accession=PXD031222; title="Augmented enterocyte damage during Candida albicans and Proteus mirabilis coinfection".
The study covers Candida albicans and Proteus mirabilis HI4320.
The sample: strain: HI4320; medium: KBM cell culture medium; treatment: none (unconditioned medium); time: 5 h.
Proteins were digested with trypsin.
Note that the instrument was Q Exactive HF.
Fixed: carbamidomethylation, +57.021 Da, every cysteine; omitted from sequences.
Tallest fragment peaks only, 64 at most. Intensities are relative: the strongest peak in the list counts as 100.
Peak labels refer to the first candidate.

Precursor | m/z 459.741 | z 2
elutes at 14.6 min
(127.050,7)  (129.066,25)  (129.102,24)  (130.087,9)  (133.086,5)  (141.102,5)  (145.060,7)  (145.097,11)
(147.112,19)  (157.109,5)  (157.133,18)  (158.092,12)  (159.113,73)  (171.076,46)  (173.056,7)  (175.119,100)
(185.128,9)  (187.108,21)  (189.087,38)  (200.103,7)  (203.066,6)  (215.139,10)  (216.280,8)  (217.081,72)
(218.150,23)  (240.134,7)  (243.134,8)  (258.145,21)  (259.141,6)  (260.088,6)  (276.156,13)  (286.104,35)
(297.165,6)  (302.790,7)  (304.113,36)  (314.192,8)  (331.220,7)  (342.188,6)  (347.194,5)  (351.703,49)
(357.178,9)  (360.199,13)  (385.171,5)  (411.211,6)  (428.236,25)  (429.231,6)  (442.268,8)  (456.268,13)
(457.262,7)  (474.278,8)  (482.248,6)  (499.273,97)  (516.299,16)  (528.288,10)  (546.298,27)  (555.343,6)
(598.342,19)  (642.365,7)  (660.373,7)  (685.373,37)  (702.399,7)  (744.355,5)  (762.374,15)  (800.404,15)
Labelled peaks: 175.119 [y1] | 499.273 [y4-17] | 159.113 [int. SV-28] | 217.081 [b2] | 351.703 [y6^2+] | 189.087 [a2] | 685.373 [y6-17] | 304.113 [b3] | 286.104 [b3-18] | 428.236 [y3-17] | 187.108 [int. SV] | 258.145 [int. SVA] | 598.342 [y5-17] | 516.299 [y4] | 800.404 [y7-17] | 158.092 [y1-17] | 314.192 [y2-17] | 702.399 [y6] | 331.220 [y2] | 240.134 [int. SVA-18] | 203.066 [int. DS] | 342.188 [int. ANR] | 385.171 [b4-18] | 157.109 [y1-18] | 744.355 [b7]
Possible identities:
1. TDSVANRR [confident, 99%]
Modified residues: none
Calculated monoisotopic mass: 917.4679 Da
Share of listed intensity explained: 62%
Backbone bonds with an ion: 5 of 7
Source protein: Large ribosomal subunit protein bL17 (rplQ, B4F1L0)
Residues: 57-64
Precursor neutral mass: 917.467 Da
Residues the ladder does not order: T1-D2, A5-N6